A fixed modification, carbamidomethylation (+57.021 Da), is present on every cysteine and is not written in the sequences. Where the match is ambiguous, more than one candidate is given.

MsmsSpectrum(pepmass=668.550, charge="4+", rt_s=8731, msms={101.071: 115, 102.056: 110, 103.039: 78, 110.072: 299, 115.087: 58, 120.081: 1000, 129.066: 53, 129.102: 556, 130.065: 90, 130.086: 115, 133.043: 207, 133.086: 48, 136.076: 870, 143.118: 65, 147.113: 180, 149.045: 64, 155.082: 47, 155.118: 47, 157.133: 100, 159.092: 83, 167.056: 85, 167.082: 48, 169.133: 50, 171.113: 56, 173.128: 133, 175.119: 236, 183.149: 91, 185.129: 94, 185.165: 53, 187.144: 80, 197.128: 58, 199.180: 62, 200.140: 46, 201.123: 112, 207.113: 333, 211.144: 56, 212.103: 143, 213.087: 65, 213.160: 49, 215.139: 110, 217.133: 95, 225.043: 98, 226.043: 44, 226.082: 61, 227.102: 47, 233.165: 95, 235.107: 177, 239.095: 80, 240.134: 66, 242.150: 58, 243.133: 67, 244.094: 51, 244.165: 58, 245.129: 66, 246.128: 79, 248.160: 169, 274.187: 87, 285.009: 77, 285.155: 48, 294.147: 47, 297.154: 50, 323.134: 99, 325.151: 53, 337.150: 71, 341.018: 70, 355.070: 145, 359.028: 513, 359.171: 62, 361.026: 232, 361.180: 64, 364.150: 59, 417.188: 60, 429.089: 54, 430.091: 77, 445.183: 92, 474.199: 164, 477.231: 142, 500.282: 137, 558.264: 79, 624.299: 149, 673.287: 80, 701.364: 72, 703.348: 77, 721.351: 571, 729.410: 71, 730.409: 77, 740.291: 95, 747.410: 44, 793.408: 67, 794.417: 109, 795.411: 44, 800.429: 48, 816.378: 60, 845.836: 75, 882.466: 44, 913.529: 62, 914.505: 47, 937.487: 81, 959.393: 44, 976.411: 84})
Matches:
1. GSYHLDWDKM[Oxidation]DDPNFIPFGGDTK, probability 99%
Mods: oxidation on M10; Chemical formula: C120H167N29O39S; Intensity explained: 42%; Protein match: Transforming acidic coiled-coil-containing protein 3 (TACC3, Q9Y6A5); Protein positions: 401-423; Organism: Homo sapiens; Precursor neutral mass: 2670.171 Da; Residues whose order the peaks leave open: G1-H4, W7-D12, P13-N14, F15-I16, G19-D21
Ions assigned: 110.072 is immonium H, 120.081 is immonium F, 129.102 is y_1-H2O, 130.086 is y_1-NH3, 136.076 is immonium Y, 147.113 is y_1, 159.092 is immonium W, 248.160 is y_2, 337.150 is b_6 2+, 359.171 is internal PNF, 361.180 is y_7 2+, 417.188 is a_4, 445.183 is b_4, 474.199 is internal DPNF, 477.231 is y_5, 558.264 is b_5, 624.299 is y_6, 673.287 is b_6, 721.351 is y_7, 740.291 is b_12 2+, 845.836 is b_14 2+

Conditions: Sampled organism(s): Homo sapiens. The protease here was trypsin. Fragmented by HCD.